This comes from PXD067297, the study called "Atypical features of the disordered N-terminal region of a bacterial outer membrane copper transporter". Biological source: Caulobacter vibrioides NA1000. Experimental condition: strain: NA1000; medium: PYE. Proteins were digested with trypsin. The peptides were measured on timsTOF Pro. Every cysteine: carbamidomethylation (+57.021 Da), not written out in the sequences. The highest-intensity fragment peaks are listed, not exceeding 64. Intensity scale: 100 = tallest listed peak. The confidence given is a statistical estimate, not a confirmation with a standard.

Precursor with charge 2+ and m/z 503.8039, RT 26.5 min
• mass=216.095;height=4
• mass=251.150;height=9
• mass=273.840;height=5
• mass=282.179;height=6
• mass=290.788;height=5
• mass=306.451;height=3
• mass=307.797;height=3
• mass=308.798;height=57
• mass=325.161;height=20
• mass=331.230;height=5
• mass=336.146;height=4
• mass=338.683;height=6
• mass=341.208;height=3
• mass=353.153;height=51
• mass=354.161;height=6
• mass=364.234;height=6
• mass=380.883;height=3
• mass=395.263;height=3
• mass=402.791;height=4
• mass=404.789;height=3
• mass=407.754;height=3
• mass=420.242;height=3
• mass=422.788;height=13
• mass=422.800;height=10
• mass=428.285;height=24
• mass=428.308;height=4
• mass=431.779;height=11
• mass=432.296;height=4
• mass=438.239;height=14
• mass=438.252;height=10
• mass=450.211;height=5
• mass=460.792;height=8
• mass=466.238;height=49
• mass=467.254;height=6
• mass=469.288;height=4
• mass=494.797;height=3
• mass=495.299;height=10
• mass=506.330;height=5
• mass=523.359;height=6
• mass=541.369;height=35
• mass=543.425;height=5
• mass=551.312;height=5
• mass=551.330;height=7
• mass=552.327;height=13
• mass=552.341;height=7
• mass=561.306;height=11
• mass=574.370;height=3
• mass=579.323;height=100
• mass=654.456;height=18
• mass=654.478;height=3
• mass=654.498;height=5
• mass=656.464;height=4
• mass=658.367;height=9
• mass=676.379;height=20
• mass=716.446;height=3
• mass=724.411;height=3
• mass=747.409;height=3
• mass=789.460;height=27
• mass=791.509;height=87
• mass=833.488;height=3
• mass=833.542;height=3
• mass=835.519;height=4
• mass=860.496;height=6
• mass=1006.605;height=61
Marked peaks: y3 +LAK (331.23); y4 +P (428.29); y5 +L (541.37); y6 +I (654.46); y7 +H (791.51); y8++ +A (431.78); b3 +SGA (216.10); b4 +H (353.15); b5 +I (466.24); b6 +L (579.32); b7 +P (676.38); b8 +L (789.46); b9 +A (860.50); b6-H2O (561.31); b7-H2O (658.37); a4 (325.16); a6 (551.33); precursor-H2O++ (494.80); precursor-NH3++ (495.30); precursor (1006.61); internal HI (251.15); internal PLA (282.18); internal HIL (364.23); internal LPLA (395.26)
Top hit: SGAHILPLAK
Estimated confidence: secure, 99%
Molecular formula: C46H79N13O12
Precursor mass error: -3.8 ppm
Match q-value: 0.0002
Species: Caulobacter vibrioides
Order not shown by the fragments: S1-G2